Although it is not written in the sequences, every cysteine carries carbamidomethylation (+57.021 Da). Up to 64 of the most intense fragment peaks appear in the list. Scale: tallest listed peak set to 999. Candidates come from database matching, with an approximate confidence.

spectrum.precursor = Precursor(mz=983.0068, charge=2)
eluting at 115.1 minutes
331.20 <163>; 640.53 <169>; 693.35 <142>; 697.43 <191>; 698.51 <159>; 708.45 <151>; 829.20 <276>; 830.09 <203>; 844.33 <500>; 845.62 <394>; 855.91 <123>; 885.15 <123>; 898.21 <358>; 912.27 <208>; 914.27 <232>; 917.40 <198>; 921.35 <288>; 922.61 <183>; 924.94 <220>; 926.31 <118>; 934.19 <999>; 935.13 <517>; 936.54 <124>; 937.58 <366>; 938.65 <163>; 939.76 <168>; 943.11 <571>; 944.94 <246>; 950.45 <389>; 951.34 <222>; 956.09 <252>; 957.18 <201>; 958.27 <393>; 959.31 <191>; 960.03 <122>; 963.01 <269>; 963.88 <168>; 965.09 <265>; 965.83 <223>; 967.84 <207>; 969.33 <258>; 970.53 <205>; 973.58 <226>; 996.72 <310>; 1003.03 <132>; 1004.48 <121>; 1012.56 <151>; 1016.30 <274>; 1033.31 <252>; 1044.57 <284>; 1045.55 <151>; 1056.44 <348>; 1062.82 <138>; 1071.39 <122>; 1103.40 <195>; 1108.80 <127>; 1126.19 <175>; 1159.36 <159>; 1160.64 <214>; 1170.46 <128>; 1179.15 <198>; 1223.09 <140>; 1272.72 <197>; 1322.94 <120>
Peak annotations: y3 at 331.20, y6 at 640.53, b6 at 693.35, y7 at 697.43, b7-H3PO4 at 708.45, y8 at 844.33, b8 at 921.35, precursor-H3PO4++ at 934.19, y10 at 1044.57, y10 isotope at 1045.55, b10-H2O at 1103.40, b11-H3PO4 at 1170.46, y12 at 1272.72
Peptide: LPS(ph)ISDLDSIFGPVLSPK (prob. 70%); alternatively LPSIS(ph)DLDSIFGPVLSPK (prob. 25%)
Protein match: SH3-containing GRB2-like protein 3-interacting protein 1 (Sgip1, Q8VD37); Species: Mus musculus

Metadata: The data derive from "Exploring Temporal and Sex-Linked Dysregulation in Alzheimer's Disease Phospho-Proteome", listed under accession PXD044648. The sample was obtained from Mus musculus. Conditions of this sample: material: hippocampus; time: 9 months of age; extract: TiO2-enriched phosphopeptides. Proteolysis was carried out with trypsin. Run on LTQ Orbitrap Elite, fragmented with CID. Fragment tolerance: 0.5 m/z.